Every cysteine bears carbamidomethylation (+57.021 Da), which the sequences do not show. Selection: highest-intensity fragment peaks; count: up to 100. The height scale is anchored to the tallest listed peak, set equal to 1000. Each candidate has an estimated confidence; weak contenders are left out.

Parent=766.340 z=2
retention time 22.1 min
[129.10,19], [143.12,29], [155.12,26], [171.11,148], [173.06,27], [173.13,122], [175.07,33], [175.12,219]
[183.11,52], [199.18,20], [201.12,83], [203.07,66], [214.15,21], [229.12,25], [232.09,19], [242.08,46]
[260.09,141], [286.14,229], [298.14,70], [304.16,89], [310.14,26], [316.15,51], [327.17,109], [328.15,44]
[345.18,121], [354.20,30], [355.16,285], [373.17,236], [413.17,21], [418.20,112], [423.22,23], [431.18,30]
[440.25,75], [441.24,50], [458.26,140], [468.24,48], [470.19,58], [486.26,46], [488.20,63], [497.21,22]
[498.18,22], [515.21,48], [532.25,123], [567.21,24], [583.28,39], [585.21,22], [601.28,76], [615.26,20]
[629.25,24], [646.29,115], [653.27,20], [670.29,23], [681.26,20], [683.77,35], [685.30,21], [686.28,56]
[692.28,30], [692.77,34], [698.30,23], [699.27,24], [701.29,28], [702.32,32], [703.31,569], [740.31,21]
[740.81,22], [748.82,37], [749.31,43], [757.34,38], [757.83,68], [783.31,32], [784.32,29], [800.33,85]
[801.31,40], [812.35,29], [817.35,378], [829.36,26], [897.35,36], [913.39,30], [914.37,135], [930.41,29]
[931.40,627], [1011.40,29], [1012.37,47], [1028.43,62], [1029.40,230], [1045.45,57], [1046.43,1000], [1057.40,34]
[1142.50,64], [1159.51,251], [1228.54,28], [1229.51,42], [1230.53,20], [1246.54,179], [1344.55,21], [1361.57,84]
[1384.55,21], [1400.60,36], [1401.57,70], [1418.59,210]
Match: IGDSLDNNGNNNQ[Deamidated]R
Reliability: 95%
Modified residues: deamidation on Q13
Calculated monoisotopic mass: 1530.6659 Da
Bond coverage: 13 of 13
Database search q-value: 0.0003
From protein: Fucose binding lectin (B5AXH0)
Position in protein: 249-262
Taxon: Dicentrarchus labrax
Observed mass: 1530.665 Da
Order not fixed by the main ion series: none
Marked peaks:
* 175.12 = y1+
* 304.16 = y2+
* 418.20 = y3+
* 532.25 = y4+
* 646.29 = y5+
* 703.31 = y6+
* 817.35 = y7+
* 931.40 = y8+
* 1046.43 = y9+
* 1159.51 = y10+
* 1246.54 = y11+
* 1361.57 = y12+
* 1418.59 = y13+
* 171.11 = b2+
* 286.14 = b3+
* 373.17 = b4+
* 486.26 = b5+
* 601.28 = b6+
* 829.36 = b8+
* 686.28 = y6-NH3+
* 800.33 = y7-NH3+
* 914.37 = y8-NH3+
* 1029.40 = y9-NH3+
* 1229.51 = y11-NH3+
* 615.26 = y11-NH3++
* 1344.55 = y12-NH3+
* 1401.57 = y13-NH3+
* 355.16 = b4-H2O+
* 468.24 = b5-H2O+
* 583.28 = b6-H2O+
* 698.30 = b7-NH3+
* 812.35 = b8-NH3+
* 143.12 = a2+
* 345.18 = a4+
* 458.26 = a5+
* 757.34 = precursor-H2O++
* 757.83 = precursor-NH3++
* 173.06 = int. GD
* 173.13 = int. SL-CO
* 175.07 = int. DS-CO
* 183.11 = int. SL-H2O
* 201.12 = int. SL
* 203.07 = int. DS
* 229.12 = int. LD
* 242.08 = int. GDS-H2O
* 260.09 = int. GDS
* 298.14 = int. DSL-H2O
* 316.15 = int. DSL
* 431.18 = int. DSLD

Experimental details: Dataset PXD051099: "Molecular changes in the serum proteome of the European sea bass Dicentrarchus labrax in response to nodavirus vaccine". The sample material stems from Dicentrarchus labrax. The proteins underwent trypsin digestion. Mass spectrometer: Orbitrap Exploris 480.